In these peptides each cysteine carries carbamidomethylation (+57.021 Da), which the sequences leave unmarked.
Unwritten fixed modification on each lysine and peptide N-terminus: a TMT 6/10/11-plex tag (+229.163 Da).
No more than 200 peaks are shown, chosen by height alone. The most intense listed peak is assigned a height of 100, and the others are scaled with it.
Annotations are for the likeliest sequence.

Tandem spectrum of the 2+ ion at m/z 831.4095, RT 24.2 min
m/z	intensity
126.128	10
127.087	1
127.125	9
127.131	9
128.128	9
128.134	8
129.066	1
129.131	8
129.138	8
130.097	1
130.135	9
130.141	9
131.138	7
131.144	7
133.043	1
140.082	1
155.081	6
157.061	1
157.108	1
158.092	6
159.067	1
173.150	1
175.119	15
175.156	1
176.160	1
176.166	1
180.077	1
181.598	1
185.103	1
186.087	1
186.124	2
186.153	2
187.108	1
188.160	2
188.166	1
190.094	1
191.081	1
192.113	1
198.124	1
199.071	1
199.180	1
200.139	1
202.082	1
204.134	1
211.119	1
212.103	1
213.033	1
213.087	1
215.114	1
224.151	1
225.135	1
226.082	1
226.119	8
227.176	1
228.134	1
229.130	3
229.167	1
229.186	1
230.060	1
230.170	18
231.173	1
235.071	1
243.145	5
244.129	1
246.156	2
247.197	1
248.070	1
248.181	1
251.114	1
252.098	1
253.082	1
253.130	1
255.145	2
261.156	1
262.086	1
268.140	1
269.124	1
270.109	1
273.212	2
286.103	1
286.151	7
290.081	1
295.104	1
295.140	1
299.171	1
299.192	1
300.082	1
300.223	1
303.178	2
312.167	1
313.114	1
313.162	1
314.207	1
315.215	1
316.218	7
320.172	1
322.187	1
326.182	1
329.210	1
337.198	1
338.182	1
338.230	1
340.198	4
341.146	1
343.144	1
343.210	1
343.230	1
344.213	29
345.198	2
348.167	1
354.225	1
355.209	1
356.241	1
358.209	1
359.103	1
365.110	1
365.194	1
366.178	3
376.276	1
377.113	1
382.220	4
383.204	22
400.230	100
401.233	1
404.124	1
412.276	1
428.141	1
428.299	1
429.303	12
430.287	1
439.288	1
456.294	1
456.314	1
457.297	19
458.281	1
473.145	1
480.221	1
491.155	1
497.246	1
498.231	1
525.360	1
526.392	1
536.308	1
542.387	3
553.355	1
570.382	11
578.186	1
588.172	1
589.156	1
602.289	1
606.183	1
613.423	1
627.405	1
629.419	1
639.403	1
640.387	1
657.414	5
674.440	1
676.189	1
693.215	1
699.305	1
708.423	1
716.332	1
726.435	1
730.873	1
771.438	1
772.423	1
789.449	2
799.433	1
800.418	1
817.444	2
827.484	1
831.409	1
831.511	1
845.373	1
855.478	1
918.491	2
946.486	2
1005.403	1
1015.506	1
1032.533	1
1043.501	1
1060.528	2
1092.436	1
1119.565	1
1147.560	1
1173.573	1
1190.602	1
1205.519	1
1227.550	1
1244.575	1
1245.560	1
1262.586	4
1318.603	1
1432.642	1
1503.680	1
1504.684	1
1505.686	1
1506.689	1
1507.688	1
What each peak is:
126.128 reporter
127.087 internal PG-CO
127.125 reporter
127.131 reporter
128.128 reporter
128.134 reporter
129.066 internal GA
129.131 reporter
129.138 reporter
130.135 reporter
130.141 reporter
131.138 reporter
131.144 reporter
133.043 immonium C(cam)
155.081 internal PG
157.108 y1-H2O
158.092 y1-NH3
175.119 y1
199.180 internal LL-CO
202.082 internal NS
213.087 internal DP
226.119 internal PGA
227.176 internal LL
229.130 y2-NH3
230.060 internal SC-H2O
230.170 tag ion
231.173 tag ion isotope
246.156 y2
248.070 internal SC
262.086 internal CE-CO
270.109 internal DPG
286.151 y3-NH3
290.081 internal CE
303.178 y3
314.207 internal LLS
316.218 a1
341.146 internal DPGA
344.213 b1
359.103 internal SCE-H2O
377.113 internal SCE
382.220 y4-H2O
383.204 y4-NH3
400.230 y4
401.233 y4 isotope
404.124 internal CEN
429.303 a2
439.288 b2-H2O
457.297 b2
491.155 internal SCEN
497.246 y5-H2O
498.231 y5-NH3
542.387 a3
553.355 b3-NH3
570.382 b3
602.289 y6
629.419 a4
639.403 b4-H2O
640.387 b4-NH3
657.414 b4
699.305 y7-NH3
716.332 y7
789.449 a5
799.433 b5-H2O
800.418 b5-NH3
817.444 b5
831.409 prec²⁺
845.373 y8
918.491 a6
946.486 b6
1005.403 y9
1032.533 a7
1043.501 b7-NH3
1060.528 b7
1092.436 y10
1119.565 a8
1147.560 b8
1205.519 y11
1244.575 b9-H2O
1245.560 b9-NH3
1262.586 b9
1318.603 y12
Peptide: NLLSCENSDPGAR (prob. 0.99)
Modified residues: only the fixed ones; Elemental formula: C64[13C]4H113N20[15N]O25S; Calculated mass: 1660.8042 Da; Source protein: Glutamate decarboxylase 1 (Gad1, P18088); Residues: 74-86; Neutral mass: 1660.804 Da; Order not fixed by the main ion series: none

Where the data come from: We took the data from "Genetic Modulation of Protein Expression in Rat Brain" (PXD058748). Sample origin: Rattus norvegicus. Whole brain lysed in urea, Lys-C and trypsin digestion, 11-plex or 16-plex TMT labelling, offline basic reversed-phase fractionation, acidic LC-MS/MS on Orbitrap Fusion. Experimental condition: material: whole brain. Proteolysis: trypsin. Acquired on Orbitrap Fusion with HCD.